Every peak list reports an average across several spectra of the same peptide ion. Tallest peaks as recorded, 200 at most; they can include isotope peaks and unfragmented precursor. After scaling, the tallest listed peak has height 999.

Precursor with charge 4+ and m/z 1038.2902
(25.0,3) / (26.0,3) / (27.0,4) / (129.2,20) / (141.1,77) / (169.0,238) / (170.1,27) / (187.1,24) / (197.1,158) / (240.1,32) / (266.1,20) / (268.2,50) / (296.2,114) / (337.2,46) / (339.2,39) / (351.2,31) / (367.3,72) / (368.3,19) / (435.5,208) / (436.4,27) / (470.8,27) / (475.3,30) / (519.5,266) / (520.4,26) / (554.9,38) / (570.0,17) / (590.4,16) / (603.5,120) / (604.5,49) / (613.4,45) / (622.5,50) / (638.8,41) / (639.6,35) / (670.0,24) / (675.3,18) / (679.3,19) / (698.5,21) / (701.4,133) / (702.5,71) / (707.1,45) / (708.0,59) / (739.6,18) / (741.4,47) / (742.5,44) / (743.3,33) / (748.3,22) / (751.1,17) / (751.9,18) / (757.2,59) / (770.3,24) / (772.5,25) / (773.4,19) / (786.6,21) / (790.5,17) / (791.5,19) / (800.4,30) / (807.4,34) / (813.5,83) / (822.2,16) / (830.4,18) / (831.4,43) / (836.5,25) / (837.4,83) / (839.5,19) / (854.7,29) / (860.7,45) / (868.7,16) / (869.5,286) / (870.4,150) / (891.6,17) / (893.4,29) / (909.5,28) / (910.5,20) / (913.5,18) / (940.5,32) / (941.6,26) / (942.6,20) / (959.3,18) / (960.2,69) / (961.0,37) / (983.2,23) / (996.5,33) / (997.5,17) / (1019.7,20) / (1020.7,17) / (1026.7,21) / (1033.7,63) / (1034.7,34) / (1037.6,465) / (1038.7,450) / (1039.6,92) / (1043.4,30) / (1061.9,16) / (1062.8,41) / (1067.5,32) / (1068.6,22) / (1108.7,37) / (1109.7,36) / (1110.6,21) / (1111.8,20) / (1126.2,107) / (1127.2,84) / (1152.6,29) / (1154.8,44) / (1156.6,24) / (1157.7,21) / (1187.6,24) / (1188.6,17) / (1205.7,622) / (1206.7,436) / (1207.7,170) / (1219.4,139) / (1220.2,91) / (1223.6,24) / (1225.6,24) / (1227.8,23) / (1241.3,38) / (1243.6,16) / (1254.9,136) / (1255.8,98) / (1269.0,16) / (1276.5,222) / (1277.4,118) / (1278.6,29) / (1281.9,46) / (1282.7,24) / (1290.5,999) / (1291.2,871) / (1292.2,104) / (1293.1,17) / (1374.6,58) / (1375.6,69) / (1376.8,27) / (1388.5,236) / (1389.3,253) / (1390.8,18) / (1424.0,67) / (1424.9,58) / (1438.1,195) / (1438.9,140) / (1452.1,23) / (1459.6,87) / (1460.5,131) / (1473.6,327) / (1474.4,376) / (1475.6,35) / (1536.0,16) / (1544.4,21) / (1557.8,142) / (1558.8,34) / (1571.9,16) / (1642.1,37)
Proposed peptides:
  TIGTRPDNGMLSLGVSYRFGQGEAAPVVAPAPAPAPEVQTK (99%)
Theoretical neutral mass: 4149.1317 Da; Cleavages seen: 19 of 40; Protein: Outer membrane protein A (ompA, P0A910); Position in protein: 173-213; Residues the ladder does not order: T1-D7, N8-M10, L13-S16, Y17-Q21, G22-E23, P26-V27, P36-E37, V38-K41
Peak labels:
mz,ion
197.1,b2-H2O
351.2,y6++
435.5,y8++
475.3,y4
519.5,y10++
603.5,y12++
638.8,y13++
701.4,y6
702.5,y6 isotope
741.4,b7
772.5,y7
800.4,b16++
837.4,b8-H2O
869.5,y8
870.4,y8 isotope
940.5,y9
1043.4,b10
1108.7,y11
1126.2,b21++
1156.6,b11
1157.7,b11 isotope
1187.6,y12-H2O
1188.6,y12-H2O isotope
1205.7,y12
1206.7,y12 isotope
1219.4,b23++
1225.6,b12-H2O
1243.6,b12
1254.9,b24++
1276.5,y25++ or y13
1290.5,b25++
1388.5,b27++
1438.1,b28++
1473.6,b29++

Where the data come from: Origin (species): Escherichia coli. Fragment ions were generated by HCD. Fragment masses are of low resolution, good to about 0.5 m/z.